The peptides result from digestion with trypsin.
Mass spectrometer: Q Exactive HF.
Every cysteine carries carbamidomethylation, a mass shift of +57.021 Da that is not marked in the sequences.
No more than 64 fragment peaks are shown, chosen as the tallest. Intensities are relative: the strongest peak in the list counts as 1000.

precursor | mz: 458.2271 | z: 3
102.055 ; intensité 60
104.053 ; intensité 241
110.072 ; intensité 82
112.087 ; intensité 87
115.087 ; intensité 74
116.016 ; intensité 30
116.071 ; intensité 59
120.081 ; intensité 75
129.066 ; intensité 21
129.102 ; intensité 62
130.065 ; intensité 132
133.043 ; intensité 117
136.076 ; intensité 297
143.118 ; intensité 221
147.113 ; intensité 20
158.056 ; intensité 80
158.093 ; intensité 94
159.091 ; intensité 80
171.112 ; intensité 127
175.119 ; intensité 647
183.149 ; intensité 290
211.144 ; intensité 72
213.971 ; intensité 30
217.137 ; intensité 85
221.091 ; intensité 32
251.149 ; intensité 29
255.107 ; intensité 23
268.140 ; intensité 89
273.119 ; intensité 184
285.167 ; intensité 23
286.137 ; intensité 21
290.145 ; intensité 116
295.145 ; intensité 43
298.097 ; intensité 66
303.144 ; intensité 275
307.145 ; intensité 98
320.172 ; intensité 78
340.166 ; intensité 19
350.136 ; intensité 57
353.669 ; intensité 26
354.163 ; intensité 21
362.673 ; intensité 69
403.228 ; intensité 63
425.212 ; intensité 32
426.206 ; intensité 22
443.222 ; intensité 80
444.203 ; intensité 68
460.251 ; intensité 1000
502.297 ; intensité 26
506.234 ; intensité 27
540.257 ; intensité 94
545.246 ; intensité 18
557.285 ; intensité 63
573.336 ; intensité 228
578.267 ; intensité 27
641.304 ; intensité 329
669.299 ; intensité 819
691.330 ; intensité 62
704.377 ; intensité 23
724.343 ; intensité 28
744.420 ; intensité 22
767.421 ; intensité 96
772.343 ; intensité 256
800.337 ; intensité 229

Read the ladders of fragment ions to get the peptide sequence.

Precursor m/z 458.2271, charge 3+, neutral mass 1371.659 Da.

The y-ion series, read from the C-terminus, with a start of 19.018 (water plus a proton):
y1 175.119: +156.101 = R
y2 290.145: +115.026 = D
y3 403.228: +113.083 = L/I
y4 460.251: +57.023 = G
y5 573.336: +113.085 = L/I
y6 704.377: +131.041 = M
What is left from the last y ion to MH+: 668.29 = a gap that this step does not resolve

b ions in order from the N-terminus, measured from a proton (1.007):
b2 320.172: +319.165 = a gap consistent with R + Y
b4 540.257: +220.085 = a gap consistent with G + Y
b5 669.299: +129.042 = E
b6 800.337: +131.038 = M

Putting the steps together: [319.165][220.085]EMLGLDR. This is not a full sequence. L stands for leucine or isoleucine, which have the same mass.

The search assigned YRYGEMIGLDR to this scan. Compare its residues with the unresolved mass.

319.165 = YR (calculated 319.164)
220.085 = YG (calculated 220.085)
Calculated mass 1371.661 Da; observed 1371.659 Da.

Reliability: confident
Fragment ions:
  175.12 y1
  290.15 y2
  403.23 y3
  460.25 y4
  573.34 y5
  704.38 y6
  320.17 b2
  540.26 b4
  669.30 b5
  800.34 b6
  158.09 y1-NH3
  273.12 y2-NH3
  443.22 y4-NH3
  303.14 b2-NH3
  641.30 a5
  772.34 a6
  143.12 internal IG-CO
  171.11 internal IG
  221.09 internal YG
  350.14 internal YGE
  506.23 internal RYGE
  102.06 Imm-E
  104.05 Imm-M
  112.09 Imm-R-NH3
  136.08 Imm-Y